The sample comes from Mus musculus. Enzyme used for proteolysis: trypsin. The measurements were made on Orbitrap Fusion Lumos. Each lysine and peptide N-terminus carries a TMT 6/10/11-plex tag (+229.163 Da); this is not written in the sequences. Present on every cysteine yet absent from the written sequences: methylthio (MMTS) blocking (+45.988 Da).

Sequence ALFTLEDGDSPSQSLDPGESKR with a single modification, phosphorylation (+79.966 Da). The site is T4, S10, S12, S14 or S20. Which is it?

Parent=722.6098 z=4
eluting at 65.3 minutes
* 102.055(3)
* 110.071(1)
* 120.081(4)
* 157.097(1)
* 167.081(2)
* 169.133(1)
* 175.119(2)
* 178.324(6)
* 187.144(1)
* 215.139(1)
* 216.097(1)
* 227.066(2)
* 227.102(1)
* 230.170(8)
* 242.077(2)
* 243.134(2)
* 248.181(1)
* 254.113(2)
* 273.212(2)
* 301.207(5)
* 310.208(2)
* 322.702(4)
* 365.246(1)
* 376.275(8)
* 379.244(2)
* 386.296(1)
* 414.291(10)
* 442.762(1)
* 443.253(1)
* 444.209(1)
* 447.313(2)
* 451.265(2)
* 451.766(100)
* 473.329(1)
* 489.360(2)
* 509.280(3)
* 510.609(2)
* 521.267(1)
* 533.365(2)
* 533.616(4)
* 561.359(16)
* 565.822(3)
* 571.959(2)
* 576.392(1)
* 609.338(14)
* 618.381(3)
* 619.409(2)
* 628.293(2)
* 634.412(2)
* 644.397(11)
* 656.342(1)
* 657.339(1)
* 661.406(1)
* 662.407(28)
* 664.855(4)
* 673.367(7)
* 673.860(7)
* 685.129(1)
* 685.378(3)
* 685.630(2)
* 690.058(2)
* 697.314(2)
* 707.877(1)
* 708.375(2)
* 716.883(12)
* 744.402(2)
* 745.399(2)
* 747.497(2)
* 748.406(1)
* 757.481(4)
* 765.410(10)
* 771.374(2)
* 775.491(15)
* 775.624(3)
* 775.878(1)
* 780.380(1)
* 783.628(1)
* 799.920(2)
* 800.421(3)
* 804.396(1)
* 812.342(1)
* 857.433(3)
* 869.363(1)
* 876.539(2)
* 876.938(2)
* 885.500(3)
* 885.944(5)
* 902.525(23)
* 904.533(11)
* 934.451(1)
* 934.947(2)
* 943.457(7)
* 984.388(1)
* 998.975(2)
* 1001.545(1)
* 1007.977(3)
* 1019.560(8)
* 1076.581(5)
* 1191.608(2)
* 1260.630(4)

Localized to S10: ALFTLEDGDS[Phospho]PSQSLDPGESKR. S10 fits y_12^3+ at 510.609, y_11^2+ at 716.883 and y_12^2+ at 765.410; the alternative, S12, fails to. Agreement with y_9^2+ at 609.338, y_11^2+ at 716.883 and y_12^2+ at 765.410 is found for S10 but not for S14. Modification at S10 explains b_4 at 662.407, b_5 at 775.491 and b_6 at 904.533; modification at T4 does not.

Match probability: 0.98
Ion assignments: 451.766 -> y_6^2+, 662.407 -> b_4, 902.525 -> y_6, 561.359 -> b_3, 775.491 -> b_5, 609.338 -> y_9^2+, 716.883 -> y_11^2+, 644.397 -> b_4-18, 904.533 -> b_6, 765.410 -> y_12^2+, 414.291 -> b_2, 1019.560 -> b_7, 230.170 -> cleaved tag, 673.367 -> y_10^2+, 943.457 -> y_16-98^2+, 301.207 -> b_1, 885.944 -> y_15-98^2+, 1076.581 -> b_8, 120.081 -> F immonium, 757.481 -> b_5-18, 664.855 -> y_10-17^2+, 1260.630 -> b_10-98, 565.822 -> y_8^2+, 102.055 -> E immonium, 1007.977 -> y_17-98^2+, 857.433 -> y_14-98^2+, 509.280 -> y_7^2+, 885.500 -> y_6-17, 800.421 -> y_13-98^2+ 13C, 1191.608 -> b_9, 510.609 -> y_12^3+, 310.208 -> y_3^2+, 628.293 -> PSQSLD internal, 634.412 -> a_4, 175.119 -> y_1, 273.212 -> a_1, 747.497 -> a_5, 799.920 -> y_13-98^2+, 708.375 -> y_11-17^2+, 533.365 -> a_3, 243.134 -> LE internal, 876.539 -> a_6, 619.409 -> y_3, 443.253 -> y_6-17^2+, 386.296 -> a_2, 187.144 -> TL-28 internal, 216.097 -> SQ internal, 707.877 -> y_11-18^2+, 215.139 -> TL internal, 442.762 -> y_6-18^2+, 444.209 -> QSLD internal, 1001.545 -> b_7-18